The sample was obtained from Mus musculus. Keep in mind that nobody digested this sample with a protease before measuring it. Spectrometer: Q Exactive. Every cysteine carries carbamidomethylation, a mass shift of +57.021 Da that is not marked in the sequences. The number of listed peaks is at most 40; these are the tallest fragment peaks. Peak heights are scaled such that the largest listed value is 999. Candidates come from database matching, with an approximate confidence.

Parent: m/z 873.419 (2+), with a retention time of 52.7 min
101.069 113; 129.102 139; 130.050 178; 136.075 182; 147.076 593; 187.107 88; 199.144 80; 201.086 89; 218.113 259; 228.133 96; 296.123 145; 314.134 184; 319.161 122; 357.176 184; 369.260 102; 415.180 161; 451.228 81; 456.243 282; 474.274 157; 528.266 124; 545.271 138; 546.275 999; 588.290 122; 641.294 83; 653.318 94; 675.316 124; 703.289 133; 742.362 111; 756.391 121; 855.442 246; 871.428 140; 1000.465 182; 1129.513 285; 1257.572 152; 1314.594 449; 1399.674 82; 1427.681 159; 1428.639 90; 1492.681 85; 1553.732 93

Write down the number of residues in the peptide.
Residues: 16.

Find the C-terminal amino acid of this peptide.
Glutamine, written Q.

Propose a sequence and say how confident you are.
RVLSGQDDEEQGLTAQ
Confidence in the match: 0.99

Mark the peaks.
immonium Q at 101.069; y1-17 at 130.050; y1 at 147.076; y2-17 at 201.086; y2 at 218.113; y3 at 319.161; b3 at 369.260; b7 at 756.391; b8 at 871.428; b9 at 1000.465; b10 at 1129.513; b11 at 1257.572; b12 at 1314.594; a13 at 1399.674; b13 at 1427.681